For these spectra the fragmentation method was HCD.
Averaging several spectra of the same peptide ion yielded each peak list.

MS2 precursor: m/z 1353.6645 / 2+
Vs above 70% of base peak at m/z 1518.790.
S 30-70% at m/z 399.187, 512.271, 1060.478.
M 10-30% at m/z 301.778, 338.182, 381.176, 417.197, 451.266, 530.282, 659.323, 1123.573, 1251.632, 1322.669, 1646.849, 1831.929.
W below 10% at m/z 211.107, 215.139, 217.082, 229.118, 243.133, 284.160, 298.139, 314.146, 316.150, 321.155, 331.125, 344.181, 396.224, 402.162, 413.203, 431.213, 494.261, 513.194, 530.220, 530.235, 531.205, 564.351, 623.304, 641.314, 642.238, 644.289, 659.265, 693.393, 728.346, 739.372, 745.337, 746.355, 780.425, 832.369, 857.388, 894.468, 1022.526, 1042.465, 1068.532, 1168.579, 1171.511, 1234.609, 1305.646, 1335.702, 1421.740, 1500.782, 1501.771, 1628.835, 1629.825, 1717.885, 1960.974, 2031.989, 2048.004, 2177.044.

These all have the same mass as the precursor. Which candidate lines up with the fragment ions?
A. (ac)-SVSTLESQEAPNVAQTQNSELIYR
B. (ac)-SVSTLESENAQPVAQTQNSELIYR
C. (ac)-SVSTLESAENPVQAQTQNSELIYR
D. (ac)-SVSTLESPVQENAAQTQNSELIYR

B fits best.

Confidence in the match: 99%
What each peak is: 338.182 [y2], 451.266 [y3], 564.351 [y4], 693.393 [y5], 780.425 [y6], 894.468 [y7], 1022.526 [y8], 1123.573 [y9], 1251.632 [y10], 1322.669 [y11], 1421.740 [y12], 1518.790 [y13], 1646.849 [y14], 1717.885 [y15], 1831.929 [y16], 1960.974 [y17], 2048.004 [y18], 2177.044 [y19], 229.118 [b2], 316.150 [b3], 417.197 [b4], 530.282 [b5], 659.323 [b6], 746.355 [b7], 1060.478 [b10], 321.155 [y2-NH3], 1234.609 [y10-NH3], 1305.646 [y11-NH3], 1500.782 [y13-H2O], 1501.771 [y13-NH3], 1628.835 [y14-H2O], 1629.825 [y14-NH3], 211.107 [b2-H2O], 298.139 [b3-H2O], 399.187 [b4-H2O], 512.271 [b5-H2O], 641.314 [b6-H2O], 728.346 [b7-H2O], 857.388 [b8-H2O], 1042.465 [b10-H2O], 1171.511 [b11-NH3], 215.139 [internal TL], 217.082 [internal ES], 243.133 [internal LE], 314.146 [internal NAQ], 331.125 [internal SEN], 344.181 [internal TLE], 396.224 [internal AQPV], 402.162 [internal SENA], 431.213 [internal STLE]